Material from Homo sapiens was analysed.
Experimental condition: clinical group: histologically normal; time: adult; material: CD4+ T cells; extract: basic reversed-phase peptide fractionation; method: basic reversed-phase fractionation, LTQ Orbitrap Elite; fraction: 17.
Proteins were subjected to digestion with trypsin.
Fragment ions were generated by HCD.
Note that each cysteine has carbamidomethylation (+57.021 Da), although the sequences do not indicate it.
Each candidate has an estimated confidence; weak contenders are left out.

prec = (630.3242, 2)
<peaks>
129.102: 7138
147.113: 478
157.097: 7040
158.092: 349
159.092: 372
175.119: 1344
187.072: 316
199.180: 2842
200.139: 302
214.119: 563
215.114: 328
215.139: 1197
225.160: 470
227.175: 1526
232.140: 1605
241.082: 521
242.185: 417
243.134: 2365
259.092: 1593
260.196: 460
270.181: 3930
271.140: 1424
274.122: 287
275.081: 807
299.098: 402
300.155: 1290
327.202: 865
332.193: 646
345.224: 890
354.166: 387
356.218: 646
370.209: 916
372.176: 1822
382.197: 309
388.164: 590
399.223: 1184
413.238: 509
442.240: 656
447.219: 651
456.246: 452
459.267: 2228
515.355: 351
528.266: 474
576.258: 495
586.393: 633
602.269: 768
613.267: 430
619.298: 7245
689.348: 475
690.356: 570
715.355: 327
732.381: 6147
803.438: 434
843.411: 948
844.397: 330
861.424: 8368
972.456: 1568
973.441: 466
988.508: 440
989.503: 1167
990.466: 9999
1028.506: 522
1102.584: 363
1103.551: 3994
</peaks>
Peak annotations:
y(1) +R 175.119
y(2) +G 232.140
y(3) +L 345.224
y(4) +N 459.267
y(5) +C 619.298
y(6) +I 732.381
y(7) +E 861.424
y(8) +E 990.466
y(9) +L 1103.551
b(1) +(carb)-L 157.097
b(2) +L 270.181
b(3) +E 399.223
b(4) +E 528.266
b(8) 1028.506
y(1)-NH3 158.092
y(2)-NH3 215.114
y(4)-NH3 442.240
y(5)-NH3 602.269
y(6)-NH3 715.355
y(7)-H2O 843.411
y(7)-NH3 844.397
y(8)-H2O 972.456
y(8)-NH3 973.441
a(1) 129.102
a(2) 242.185
internal-LE-CO 215.139
internal-EE-H2O 241.082
internal-LE 243.134
internal-EE 259.092
internal-IC 274.122
internal-CN 275.081
internal-LEE-H2O 354.166
internal-LEE 372.176
internal-ICN 388.164
Suggested sequence: (carb)-LLEEICNLGR
Chance of being right: 99%
Chemical formula: C52H90N16O18S | Bonds covered: 9 of 9 | Organism: Homo sapiens | Neutral mass: 1258.634 Da